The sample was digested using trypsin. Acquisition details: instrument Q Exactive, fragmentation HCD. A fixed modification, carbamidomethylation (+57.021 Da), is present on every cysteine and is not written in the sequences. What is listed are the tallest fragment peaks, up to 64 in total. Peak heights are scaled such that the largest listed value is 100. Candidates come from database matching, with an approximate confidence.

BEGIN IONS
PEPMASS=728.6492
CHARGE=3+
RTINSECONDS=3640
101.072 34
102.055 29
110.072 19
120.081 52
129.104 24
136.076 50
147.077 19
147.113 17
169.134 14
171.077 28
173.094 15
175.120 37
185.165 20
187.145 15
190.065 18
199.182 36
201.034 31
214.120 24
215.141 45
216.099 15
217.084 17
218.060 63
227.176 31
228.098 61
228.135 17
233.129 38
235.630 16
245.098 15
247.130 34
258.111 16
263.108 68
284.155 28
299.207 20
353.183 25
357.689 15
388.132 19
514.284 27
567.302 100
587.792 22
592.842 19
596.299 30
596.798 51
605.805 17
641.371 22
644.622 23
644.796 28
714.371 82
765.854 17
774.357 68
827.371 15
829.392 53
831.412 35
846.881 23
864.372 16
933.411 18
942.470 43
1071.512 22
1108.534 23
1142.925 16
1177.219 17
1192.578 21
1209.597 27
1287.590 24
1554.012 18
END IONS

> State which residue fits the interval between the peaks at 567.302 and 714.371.
gap=147.069; residue=phenylalanine (F); residue mass=147.068

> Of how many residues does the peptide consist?
A total of 20 residues.

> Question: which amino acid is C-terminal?
R (arginine).

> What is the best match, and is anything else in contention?
GCTSSGSPYSEEIDFPHSAR (prob. 99%)

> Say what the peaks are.
- 102.055: imm E
- 110.072: imm H
- 120.081: imm F
- 136.076: imm Y
- 175.120: y1+
- 190.065: a2+
- 218.060: b2+
- 235.630: y4++
- 284.155: y5++
- 357.689: y6++
- 388.132: b4-H2O+
- 567.302: y5+
- 714.371: y6+
- 765.854: y13-NH3++
- 774.357: y13++
- 829.392: y7+
- 933.411: y17++
- 942.470: y8+
- 1071.512: y9+
- 1287.590: y11+

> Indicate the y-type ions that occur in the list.
y1, y4, y5, y6, y7, y8, y9, y11, y13 and y17.

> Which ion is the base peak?
The peak at m/z 567.302 belongs to y5+, i.e. the last 5 residues (PHSAR), charge 1+.

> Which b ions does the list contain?
b2.

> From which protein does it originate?
Ubiquitin-like protease family profile domain-containing protein (AXG93_4751s1090, A0A176VE77), residues 289 to 308.